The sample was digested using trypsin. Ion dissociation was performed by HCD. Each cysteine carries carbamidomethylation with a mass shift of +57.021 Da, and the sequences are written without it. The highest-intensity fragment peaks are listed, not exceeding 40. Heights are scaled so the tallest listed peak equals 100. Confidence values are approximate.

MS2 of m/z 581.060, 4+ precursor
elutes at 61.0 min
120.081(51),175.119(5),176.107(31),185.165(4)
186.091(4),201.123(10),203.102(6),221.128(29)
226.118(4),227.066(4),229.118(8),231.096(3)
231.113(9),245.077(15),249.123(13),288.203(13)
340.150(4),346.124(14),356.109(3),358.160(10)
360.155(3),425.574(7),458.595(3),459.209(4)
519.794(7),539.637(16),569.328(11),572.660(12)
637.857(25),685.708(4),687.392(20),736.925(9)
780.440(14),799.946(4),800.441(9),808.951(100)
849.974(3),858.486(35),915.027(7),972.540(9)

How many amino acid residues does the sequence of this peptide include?
Length: 20 residues.

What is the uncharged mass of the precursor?
The calculation (m/z − 1.00728) × 4 returns 2320.211 Da.

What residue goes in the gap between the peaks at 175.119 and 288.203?
The match is leucine or isoleucine (L/I): gap 113.084, residue mass 113.084.

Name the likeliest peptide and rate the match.
FTEDLVGSVVHVLSHRQELR, probability 90%

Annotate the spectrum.
- y14++, 808.951
- F immonium, 120.081
- y15++, 858.486
- a2, 221.128
- y10++, 637.857
- y11++, 687.392
- y14+++, 539.637
- int(ED), 245.077
- int(TED), 346.124
- y13++, 780.440
- y2, 288.203
- b2, 249.123
- y15+++, 572.660
- y9++, 569.328
- int(EDL), 358.160
- int(LS), 201.123
- y12++, 736.925
- y14-NH3++, 800.441
- b2-H2O, 231.113
- y17++, 972.540
- int(DL), 229.118
- y16++, 915.027
- y10+++, 425.574
- y8++, 519.794
- int(TE-CO), 203.102
- y1, 175.119
- int(ED-H2O), 227.066
- y14-H2O++, 799.946
- int(EDL-H2O), 340.150
- int(TEDL), 459.209
- int(TE), 231.096
- y11+++, 458.595
- y15-NH3++, 849.974
- b3-H2O, 360.155